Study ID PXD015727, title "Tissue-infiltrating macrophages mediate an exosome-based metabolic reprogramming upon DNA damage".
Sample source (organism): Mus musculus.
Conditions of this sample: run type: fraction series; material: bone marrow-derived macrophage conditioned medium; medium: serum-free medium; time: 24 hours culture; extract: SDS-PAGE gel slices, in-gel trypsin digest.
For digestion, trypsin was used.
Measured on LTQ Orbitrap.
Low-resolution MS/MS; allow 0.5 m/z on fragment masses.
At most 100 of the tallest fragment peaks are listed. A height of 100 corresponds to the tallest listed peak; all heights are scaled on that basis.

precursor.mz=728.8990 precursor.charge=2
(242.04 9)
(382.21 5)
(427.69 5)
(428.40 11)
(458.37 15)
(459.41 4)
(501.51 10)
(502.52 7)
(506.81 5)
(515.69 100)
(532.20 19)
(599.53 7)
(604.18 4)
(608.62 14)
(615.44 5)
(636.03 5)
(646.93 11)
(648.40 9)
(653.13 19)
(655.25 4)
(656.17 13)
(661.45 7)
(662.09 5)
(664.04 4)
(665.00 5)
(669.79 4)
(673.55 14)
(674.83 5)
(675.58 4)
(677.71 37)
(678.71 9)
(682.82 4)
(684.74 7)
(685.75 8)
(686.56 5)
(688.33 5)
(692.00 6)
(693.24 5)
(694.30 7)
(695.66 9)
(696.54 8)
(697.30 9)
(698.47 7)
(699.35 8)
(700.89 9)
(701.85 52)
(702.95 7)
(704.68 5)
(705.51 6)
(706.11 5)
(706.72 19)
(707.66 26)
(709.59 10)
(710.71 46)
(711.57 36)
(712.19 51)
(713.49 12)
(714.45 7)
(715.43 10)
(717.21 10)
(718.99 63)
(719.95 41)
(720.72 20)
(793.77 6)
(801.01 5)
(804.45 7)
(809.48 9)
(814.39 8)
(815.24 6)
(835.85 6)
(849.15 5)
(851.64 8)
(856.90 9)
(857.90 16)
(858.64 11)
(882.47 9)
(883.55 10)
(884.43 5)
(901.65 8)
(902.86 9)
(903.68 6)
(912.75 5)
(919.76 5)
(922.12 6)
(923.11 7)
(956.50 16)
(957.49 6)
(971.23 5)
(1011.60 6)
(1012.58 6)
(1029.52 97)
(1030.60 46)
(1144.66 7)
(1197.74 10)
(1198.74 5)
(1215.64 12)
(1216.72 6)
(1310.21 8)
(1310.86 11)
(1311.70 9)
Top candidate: LQADPQRFPSGIK
Estimated confidence: 0.99
Modifications: none | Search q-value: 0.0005
Assignments: 515.69 is y9++ | 1029.52 is y9 | 1030.60 is y9 isotope | 653.13 is b6 | 956.50 is b8 | 608.62 is y11++ | 1215.64 is y11 | 428.40 is b4 | 1310.86 is b12 | 1197.74 is b11 | 501.51 is y5 | 242.04 is b2 | 809.48 is b7 | 648.40 is y6 | 1311.70 is b12 isotope | 1144.66 is y10 | 804.45 is y7 | 1216.72 is y11 isotope | 1012.58 is y9-NH3 | 957.49 is b8 isotope | 1011.60 is y9-H2O